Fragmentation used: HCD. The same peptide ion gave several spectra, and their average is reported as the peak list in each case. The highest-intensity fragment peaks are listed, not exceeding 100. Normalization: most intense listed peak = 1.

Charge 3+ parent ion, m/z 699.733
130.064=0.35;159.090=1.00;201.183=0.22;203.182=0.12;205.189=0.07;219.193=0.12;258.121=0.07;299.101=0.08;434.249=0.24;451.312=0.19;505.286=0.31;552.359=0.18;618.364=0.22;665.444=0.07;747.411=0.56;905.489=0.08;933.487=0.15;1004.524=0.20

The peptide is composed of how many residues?
12 residues.

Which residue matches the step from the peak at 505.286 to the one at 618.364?
Delta = 113.078; match: leucine or isoleucine (L/I) (residue mass 113.084).

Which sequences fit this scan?
[+304.2054]-EAIEWAWELLTK[+304.2054] (confidence 0.99)

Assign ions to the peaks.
{"159.090": "W immonium", "747.411": "b4", "505.286": "b2", "434.249": "b1", "618.364": "b3", "1004.524": "b6", "451.312": "y1", "552.359": "y2", "933.487": "b5", "905.489": "a5", "258.121": "int(WA)", "665.444": "y3"}